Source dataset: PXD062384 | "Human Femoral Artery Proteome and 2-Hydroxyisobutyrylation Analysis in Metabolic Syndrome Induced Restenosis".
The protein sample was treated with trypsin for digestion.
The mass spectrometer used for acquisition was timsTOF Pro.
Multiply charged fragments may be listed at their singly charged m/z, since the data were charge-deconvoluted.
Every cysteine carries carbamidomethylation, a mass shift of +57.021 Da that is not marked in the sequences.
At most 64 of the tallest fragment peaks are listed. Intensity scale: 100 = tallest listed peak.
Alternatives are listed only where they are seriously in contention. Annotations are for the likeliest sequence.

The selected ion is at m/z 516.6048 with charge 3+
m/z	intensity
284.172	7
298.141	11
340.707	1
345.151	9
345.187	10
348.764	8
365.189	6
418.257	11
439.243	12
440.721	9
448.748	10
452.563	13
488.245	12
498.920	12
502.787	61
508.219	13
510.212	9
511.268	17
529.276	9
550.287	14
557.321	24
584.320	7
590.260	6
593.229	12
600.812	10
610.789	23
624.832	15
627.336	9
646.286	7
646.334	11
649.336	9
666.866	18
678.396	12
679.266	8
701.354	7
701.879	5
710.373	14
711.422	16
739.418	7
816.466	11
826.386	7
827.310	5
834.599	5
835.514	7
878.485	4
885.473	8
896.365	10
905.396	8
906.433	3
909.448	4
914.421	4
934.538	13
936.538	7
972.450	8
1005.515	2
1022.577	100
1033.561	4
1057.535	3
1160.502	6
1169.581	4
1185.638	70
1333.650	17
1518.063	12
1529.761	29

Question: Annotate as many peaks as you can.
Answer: y2 +HK = 284.172; y6 = 678.396; y9 +STR = 1022.577; y10 +Y = 1185.638; y11++ +F = 666.866; y12++ +S = 710.373; b12++ = 701.354; y9-H2O++ = 502.787; y10-H2O++ = 584.320; b3-H2O = 345.151; b4-H2O = 508.219; int. STR = 345.187

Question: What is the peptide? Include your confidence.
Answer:
* QSFYSTRPPSIHK (0.99)

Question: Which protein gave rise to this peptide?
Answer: Paired immunoglobulin-like type 2 receptor alpha (PILRA, Q9UKJ1), residues 79 to 91 (not unique: other genes encoding it, 1).

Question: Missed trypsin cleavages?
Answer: It has none.

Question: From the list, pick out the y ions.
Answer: y2, y6, y9, y10, y11 and y12.